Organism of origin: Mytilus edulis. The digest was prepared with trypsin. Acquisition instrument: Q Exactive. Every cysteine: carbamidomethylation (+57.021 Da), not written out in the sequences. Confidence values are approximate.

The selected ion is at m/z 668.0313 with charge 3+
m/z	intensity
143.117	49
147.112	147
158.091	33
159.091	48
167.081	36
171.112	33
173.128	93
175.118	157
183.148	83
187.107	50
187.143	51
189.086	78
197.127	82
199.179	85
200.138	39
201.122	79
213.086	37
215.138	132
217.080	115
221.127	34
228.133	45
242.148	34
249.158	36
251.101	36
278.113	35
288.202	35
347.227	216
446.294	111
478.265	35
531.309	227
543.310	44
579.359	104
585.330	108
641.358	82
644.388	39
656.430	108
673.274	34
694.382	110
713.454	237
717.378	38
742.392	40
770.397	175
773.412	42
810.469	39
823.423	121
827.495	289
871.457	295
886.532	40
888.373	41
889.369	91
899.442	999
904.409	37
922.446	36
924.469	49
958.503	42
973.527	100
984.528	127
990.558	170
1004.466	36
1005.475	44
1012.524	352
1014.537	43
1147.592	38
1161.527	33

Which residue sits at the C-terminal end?
The residue is lysine (K).

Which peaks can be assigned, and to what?
899.442 b7
1012.524 b8
827.495 y8
713.454 y7
347.227 y3
770.397 b6
990.558 y9
147.112 y1
215.138 y4-17^2
984.528 a8
446.294 y4
656.430 y6
973.527 y9-17
173.128 internal SL-28
199.179 a2
641.358 b5
201.122 internal SL
187.107 internal VS
810.469 y8-17
278.113 internal YN

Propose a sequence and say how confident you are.
- IIREEEEIYNGPIVSLK (confidence 99%)

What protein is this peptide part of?
Translation initiation factor IF-2, mitochondrial (MEDL_31636, A0A8S3SB22), residues 654 to 670; the same sequence is also encoded elsewhere (other genes: 1).

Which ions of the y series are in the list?
y1, y3, y4, y6, y7, y8 and y9.

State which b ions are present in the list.
b5, b6, b7 and b8.